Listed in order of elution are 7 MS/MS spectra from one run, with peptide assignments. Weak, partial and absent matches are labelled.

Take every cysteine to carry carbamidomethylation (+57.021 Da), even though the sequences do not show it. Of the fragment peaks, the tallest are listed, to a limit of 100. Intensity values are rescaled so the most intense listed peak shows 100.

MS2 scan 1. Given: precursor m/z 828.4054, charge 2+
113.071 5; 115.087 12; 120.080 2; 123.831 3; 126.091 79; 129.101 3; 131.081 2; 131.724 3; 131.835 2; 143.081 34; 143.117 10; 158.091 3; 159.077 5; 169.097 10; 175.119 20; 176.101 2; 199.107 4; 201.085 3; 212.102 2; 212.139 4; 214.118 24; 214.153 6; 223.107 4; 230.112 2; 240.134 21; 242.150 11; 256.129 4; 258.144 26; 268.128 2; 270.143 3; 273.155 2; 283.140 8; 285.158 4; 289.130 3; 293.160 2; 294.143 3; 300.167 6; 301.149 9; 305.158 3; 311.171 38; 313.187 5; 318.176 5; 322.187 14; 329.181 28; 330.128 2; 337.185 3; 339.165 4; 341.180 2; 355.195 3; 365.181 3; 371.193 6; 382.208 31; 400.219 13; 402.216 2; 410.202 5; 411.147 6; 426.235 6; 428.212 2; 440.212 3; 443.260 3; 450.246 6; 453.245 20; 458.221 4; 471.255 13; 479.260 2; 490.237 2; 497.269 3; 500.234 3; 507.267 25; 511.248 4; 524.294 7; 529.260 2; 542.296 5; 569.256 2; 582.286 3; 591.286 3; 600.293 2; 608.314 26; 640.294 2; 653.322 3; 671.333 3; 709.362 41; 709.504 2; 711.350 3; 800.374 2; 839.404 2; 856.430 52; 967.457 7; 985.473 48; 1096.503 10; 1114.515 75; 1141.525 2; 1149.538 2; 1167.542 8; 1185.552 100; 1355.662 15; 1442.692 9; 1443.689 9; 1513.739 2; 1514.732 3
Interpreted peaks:
ion	m/z
a2	115.087
Imm-F	120.080
Imm-K(ac)-NH3	126.091
int. AS-CO	131.081
b2	143.081
Imm-K(ac)	143.117
y1-NH3	158.091
int. AS	159.077
y1	175.119
int. AE	201.085
int. AAS-H2O	212.102
b3	214.118
int. K(+42.01)A-CO	214.153
int. AAS	230.112
int. SK(+42.01)-H2O	240.134
int. K(+42.01)A	242.150
int. SK(+42.01)	258.144
a4	273.155
b4-H2O	283.140
b4	301.149
y2-NH3	305.158
int. ASK(+42.01)-H2O	311.171
y2	322.187
int. ASK(+42.01)	329.181
int. AEE	330.128
int. K(+42.01)AE	371.193
int. AASK(+42.01)	400.219
a5	443.260
y3	450.246
b5-H2O	453.245
int. SK(+42.01)AE	458.221
b5	471.255
y4-NH3	490.237
int. K(+42.01)AEE	500.234
y4	507.267
b6	542.296
y5-NH3	591.286
y5	608.314
b7-H2O	653.322
b7	671.333
y6	709.362
b8	800.374
y7-NH3	839.404
y7	856.430
y8-H2O	967.457
y8	985.473
y9-H2O	1096.503
y9	1114.515
b11	1149.538
y10-H2O	1167.542
y10	1185.552
y11	1355.662
y12	1442.692
y12 iso1	1443.689
y13	1513.739
y13 iso1	1514.732
Peptide call: AAASK(+42.01)AEEFTTGQFR
Confidence: firm, 99%

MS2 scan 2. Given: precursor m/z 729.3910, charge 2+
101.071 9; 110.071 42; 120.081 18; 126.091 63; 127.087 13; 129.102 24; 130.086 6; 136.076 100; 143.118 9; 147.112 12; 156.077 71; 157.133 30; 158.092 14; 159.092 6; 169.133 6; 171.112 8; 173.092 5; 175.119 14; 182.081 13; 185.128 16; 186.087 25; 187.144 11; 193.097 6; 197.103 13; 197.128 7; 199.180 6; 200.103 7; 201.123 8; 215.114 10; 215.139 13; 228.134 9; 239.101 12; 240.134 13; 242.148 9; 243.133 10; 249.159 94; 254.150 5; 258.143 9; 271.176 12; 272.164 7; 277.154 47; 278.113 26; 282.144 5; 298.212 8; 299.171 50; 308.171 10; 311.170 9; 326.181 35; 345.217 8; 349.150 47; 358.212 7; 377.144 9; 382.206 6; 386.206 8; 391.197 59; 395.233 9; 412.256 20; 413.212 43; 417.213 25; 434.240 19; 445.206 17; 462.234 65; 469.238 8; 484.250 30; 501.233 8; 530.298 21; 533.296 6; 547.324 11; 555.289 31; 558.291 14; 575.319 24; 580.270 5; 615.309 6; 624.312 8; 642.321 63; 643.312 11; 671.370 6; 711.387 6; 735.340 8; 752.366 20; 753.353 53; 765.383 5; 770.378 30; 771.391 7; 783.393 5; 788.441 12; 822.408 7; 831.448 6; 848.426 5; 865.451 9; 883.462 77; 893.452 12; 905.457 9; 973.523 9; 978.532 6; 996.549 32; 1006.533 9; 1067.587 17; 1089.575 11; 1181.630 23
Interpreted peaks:
ion	m/z
Imm-Q	101.071
Imm-H	110.071
Imm-K(ac)-NH3	126.091
Imm-Y	136.076
Imm-K(ac)	143.118
y1	156.077
int. AL-CO	157.133
int. NA-CO	158.092
int. AL	185.128
int. NA	186.087
int. SK(+42.01)-H2O	240.134
int. LQ	242.148
a2	249.159
int. SK(+42.01)	258.143
b2	277.154
int. YN	278.113
int. ALL	298.212
int. NAL	299.171
y2-H2O	308.171
y2	326.181
int. YNA	349.150
b3	391.197
int. NALL	412.256
y3	413.212
a4	434.240
b4-NH3	445.206
b4	462.234
y4	484.250
a5	547.324
y5	555.289
b5-NH3	558.291
b5	575.319
y6-H2O	624.312
y6	642.321
b6-NH3	671.370
y7-H2O	752.366
y7-NH3	753.353
y7	770.378
y8-H2O	865.451
y8	883.462
y9-H2O	978.532
y9	996.549
y10	1067.587
y11	1181.630
Peptide call: IYNALLQSAASK(+42.01)H
Confidence: firm, 99%

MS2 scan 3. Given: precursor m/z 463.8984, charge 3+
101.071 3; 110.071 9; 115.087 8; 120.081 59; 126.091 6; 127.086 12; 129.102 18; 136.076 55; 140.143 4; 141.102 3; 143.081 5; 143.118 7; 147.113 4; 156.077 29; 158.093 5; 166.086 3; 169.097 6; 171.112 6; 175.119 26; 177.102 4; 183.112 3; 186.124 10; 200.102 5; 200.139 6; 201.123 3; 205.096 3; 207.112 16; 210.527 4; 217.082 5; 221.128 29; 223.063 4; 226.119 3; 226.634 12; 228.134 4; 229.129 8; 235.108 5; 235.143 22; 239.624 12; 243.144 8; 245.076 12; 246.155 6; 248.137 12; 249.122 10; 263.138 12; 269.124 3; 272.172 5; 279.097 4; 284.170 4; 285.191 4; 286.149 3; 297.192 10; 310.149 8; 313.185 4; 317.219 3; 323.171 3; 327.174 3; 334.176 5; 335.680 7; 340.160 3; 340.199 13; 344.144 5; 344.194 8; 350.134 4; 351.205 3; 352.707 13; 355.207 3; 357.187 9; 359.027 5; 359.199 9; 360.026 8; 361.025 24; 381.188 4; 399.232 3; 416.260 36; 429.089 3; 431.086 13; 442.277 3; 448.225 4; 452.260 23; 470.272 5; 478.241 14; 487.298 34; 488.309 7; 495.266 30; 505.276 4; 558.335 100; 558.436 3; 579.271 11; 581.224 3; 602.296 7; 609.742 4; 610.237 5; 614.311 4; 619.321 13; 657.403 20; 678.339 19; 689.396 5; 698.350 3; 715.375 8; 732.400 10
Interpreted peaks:
ion	m/z
Imm-H	110.071
Imm-F	120.081
Imm-Y	136.076
y1	156.077
a2	207.112
b2	235.108
y4-NH3^2+	239.624
y4^2+	248.137
y2-NH3	310.149
y2	327.174
int. PAK(+43.01)	340.199
int. DEV	344.144
b3	350.134
y3-NH3	381.188
y4-NH3	478.241
y4	495.266
Peptide call: AYDEVGFLPAK(+43.01)H
Confidence: speculative, 30%

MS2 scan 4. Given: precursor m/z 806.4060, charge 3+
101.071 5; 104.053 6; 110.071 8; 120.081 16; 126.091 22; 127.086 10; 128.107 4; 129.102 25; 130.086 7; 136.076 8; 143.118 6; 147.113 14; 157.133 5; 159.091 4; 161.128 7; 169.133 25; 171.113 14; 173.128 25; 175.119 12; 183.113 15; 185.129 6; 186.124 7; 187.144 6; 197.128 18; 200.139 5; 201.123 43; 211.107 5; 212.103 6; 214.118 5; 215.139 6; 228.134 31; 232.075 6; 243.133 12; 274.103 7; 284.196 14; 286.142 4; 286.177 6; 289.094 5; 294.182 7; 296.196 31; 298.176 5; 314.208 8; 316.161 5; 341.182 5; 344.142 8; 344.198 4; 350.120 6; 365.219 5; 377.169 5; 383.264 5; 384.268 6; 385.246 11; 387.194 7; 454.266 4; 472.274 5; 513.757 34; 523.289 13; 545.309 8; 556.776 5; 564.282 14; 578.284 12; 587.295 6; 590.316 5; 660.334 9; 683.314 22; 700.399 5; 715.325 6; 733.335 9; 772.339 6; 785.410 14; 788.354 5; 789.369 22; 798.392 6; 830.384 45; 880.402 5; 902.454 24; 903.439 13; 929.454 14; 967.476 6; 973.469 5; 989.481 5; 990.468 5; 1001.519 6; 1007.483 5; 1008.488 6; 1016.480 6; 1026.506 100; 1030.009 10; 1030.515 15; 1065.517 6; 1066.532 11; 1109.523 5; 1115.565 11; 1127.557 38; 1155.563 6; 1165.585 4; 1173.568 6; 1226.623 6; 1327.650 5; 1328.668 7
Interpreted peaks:
ion	m/z
Imm-F	120.081
y1-H2O	129.102
y1-NH3	130.086
y1	147.113
int. IA-CO	157.133
int. PV-CO	169.133
a2	173.128
y3^2+	183.113
int. IA	185.129
int. TI-CO	187.144
int. PV	197.128
b2	201.123
int. TI	215.139
int. TIA	286.177
y2	294.182
b3-H2O	296.196
int. VTP	298.176
b3	314.208
int. SGK(+43.01)	316.161
int. PVF	344.198
y3	365.219
b4	385.246
b5-H2O	454.266
b5	472.274
y9^2+	513.757
y5	523.289
y10^2+	564.282
b12-H2O^2+	587.295
y6	683.314
b7	700.399
b16-H2O^2+	785.410
y7	830.384
y8	929.454
b19-H2O^2+	967.476
y18^2+	973.469
b10	989.481
y9-H2O	1008.488
y9	1026.506
y10	1127.557
b12-H2O	1173.568
y11	1226.623
Peptide call: VTIASGK(+43.01)SSDTTVTPVFCGTAFK
Confidence: good, 90%

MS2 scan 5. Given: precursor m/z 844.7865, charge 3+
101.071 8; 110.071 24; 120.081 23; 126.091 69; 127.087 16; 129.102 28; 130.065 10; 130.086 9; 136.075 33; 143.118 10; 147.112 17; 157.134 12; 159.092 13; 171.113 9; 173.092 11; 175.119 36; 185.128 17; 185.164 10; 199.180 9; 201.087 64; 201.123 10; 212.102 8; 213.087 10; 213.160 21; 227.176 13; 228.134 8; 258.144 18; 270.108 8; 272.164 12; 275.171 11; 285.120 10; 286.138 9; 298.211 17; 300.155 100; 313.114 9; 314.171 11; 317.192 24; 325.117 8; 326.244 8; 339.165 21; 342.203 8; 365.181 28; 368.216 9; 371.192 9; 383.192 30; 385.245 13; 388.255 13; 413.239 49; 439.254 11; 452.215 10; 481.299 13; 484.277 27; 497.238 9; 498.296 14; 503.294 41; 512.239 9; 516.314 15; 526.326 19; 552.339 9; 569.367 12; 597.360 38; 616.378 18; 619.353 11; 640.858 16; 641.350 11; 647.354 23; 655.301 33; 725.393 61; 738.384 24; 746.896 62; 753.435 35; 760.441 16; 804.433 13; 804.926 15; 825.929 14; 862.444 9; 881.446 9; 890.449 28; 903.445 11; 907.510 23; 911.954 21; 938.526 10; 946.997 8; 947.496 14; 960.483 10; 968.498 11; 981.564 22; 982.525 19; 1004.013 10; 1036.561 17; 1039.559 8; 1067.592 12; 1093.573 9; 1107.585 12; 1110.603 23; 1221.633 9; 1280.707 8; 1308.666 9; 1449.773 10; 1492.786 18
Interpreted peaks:
ion	m/z
Imm-H	110.071
int. LG-CO	143.118
int. LA-CO	157.134
int. LG	171.113
a2	173.092
y1	175.119
int. LA	185.128
int. VL-CO	185.164
int. LL-CO	199.180
b2	201.087
int. IS	201.123
int. PD	213.087
int. VL	213.160
int. LL	227.176
int. SVA	258.144
int. PDG	270.108
a3	272.164
int. LGD	286.138
int. LLA	298.211
b3	300.155
y3	317.192
int. VLL	326.244
int. EVL	342.203
y7-H2O^2+	368.216
int. PDGI	383.192
a4	385.245
b4	413.239
y5	503.294
int. PDGIE	512.239
b5	526.326
a6	569.367
b6	597.360
y6	616.378
y12^2+	640.858
y14-NH3^2+	738.384
y14^2+	746.896
y7	753.435
y16^2+	825.929
b18-H2O^2+	881.446
y18-NH3^2+	903.445
y8-NH3	907.510
y18^2+	911.954
y19^2+	968.498
y9	981.564
y20^2+	1004.013
y10-NH3	1093.573
y10	1110.603
y12	1280.707
y14	1492.786
Peptide call: AEVLLALGDGTPDGIEGK(+43.01)HISVAAR
Confidence: good, 90%

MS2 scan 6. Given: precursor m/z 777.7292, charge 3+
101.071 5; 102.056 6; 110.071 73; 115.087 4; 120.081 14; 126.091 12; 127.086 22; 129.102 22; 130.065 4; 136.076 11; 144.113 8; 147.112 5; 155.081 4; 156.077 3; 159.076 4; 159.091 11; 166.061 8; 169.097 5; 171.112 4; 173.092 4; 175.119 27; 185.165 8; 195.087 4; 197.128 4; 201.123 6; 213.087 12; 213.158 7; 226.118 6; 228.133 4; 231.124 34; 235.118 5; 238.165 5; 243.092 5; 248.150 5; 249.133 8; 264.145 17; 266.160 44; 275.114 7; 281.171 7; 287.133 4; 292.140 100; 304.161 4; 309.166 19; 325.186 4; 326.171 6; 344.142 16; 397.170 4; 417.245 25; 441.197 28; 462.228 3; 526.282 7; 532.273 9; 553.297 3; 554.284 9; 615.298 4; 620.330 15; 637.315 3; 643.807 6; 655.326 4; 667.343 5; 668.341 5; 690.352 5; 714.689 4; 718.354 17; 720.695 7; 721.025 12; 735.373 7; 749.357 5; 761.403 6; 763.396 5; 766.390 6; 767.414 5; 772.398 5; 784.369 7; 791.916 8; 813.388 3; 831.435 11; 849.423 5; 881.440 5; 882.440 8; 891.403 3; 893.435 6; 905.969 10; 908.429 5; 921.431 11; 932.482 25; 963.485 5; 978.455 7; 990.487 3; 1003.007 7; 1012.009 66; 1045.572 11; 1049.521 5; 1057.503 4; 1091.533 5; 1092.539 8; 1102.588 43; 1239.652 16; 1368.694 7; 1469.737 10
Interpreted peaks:
ion	m/z
Imm-E	102.056
Imm-H	110.071
a1	144.113
Imm-W	159.091
int. GL	171.112
y1	175.119
int. HG	195.087
int. PD	213.087
int. HP	235.118
a2	281.171
y2-NH3	287.133
b2-NH3	292.140
y2	304.161
b2	309.166
int. PDL	326.171
y3	417.245
int. PDLD	441.197
y4	532.273
int. PDLDI	554.284
b10^2+	615.298
y10^2+	620.330
b11^2+	643.807
int. PDLDIT	655.326
y5	718.354
y18^3+	720.695
y18^3+ iso1	721.025
y12^2+	735.373
b6	749.357
y13^2+	791.916
y6	831.435
y14^2+	849.423
y15^2+	905.969
y7	932.482
b8	963.485
y17-H2O^2+	1003.007
y17^2+	1012.009
y8	1045.572
b9	1092.539
y9	1102.588
y10	1239.652
y11	1368.694
y12	1469.737
Peptide call: K(+43.01)HPDLDITEHGLTLWDLER
Confidence: good, 85%

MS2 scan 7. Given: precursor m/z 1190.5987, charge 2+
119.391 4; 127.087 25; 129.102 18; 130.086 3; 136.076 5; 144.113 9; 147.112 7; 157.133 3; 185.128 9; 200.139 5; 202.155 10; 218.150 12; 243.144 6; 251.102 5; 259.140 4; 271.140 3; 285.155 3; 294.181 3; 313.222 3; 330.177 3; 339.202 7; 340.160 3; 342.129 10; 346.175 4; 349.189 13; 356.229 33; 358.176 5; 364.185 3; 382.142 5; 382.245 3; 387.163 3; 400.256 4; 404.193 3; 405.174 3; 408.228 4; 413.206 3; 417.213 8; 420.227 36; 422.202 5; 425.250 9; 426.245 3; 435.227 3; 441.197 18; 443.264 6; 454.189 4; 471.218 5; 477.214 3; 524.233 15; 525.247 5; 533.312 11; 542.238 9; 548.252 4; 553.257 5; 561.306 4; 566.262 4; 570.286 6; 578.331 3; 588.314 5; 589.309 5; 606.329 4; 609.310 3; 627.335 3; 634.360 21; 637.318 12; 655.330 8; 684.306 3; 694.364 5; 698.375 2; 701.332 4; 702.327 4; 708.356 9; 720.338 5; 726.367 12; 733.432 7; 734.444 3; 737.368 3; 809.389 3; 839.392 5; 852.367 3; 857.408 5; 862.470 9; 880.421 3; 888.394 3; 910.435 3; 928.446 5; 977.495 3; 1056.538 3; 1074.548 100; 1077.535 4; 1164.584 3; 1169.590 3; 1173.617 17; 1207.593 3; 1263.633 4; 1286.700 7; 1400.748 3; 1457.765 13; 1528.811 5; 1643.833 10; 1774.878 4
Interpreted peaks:
ion	m/z
y1-H2O	129.102
y1-NH3	130.086
Imm-Y	136.076
y1	147.112
a2	157.133
b2	185.128
y2-H2O	200.139
y2	218.150
int. GNL	285.155
a3	313.222
int. PDE	342.129
y3	349.189
y4	420.227
int. VPDE	441.197
y5	533.312
y6	634.360
int. PDEVTI	655.330
b6-H2O	720.338
y7	733.432
y8	862.470
y9	977.495
y10-H2O	1056.538
y10	1074.548
y11	1173.617
y12	1286.700
y13	1400.748
y14	1457.765
y15	1528.811
Peptide call: LAK(+27.99)SYM(+15.99)NAGNLVPDEVTIAMAK
Confidence: good, 90%

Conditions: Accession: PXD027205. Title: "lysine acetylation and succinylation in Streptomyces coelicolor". Derived from Streptomyces coelicolor. The study maps lysine acetylation and succinylation in Streptomyces coelicolor and tests how deleting the sirtuin-type deacylases CobB1 and CobB2 changes them. Wild type was profiled for the acetylome, and wild type, ∆SccobB1 and ∆SccobB2 were quantified in three biological replicates after antibody enrichment of acetylated or succinylated peptides. Proteolysis was carried out with trypsin. The fragmentation method was HCD, and the measurements were made on Q Exactive HF-X.